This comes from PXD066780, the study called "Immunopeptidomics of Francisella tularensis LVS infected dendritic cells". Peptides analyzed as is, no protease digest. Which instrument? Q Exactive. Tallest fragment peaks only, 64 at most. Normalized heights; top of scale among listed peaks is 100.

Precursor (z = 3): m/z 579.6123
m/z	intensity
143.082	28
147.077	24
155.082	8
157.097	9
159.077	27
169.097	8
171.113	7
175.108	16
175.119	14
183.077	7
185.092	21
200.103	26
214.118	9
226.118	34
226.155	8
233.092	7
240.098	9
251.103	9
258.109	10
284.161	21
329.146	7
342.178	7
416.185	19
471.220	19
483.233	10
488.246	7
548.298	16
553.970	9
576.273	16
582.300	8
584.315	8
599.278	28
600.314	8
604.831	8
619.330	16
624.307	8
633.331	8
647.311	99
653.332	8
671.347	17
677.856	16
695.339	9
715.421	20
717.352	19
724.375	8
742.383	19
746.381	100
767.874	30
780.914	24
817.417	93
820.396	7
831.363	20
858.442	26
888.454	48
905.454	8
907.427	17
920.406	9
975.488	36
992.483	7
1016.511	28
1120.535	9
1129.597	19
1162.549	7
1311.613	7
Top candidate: AAAQEQYSAAVARGESAG
Certainty: 0.99
Formula: C71H113N23O28 | Bond coverage: 12 of 17 | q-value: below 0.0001 | Organism: Bos taurus | Order not fixed by the main ion series: R13-S16, A17-G18
Assignments: 143.082 (b2); 147.077 (y2); 159.077 (int. SA); 171.113 (int. AV); 200.103 (int. AQ); 214.118 (b3); 233.092 (int. YS-H2O); 240.098 (int. QE-H2O); 251.103 (int. YS); 258.109 (int. QE); 329.146 (int. AQE); 342.178 (b4); 471.220 (b5); 488.246 (y11++); 576.273 (y6); 599.278 (b6); 647.311 (y7); 746.381 (y8); 817.417 (y9); 831.363 (b8-H2O); 888.454 (y10); 920.406 (b9); 975.488 (y11); 1120.535 (y12-H2O)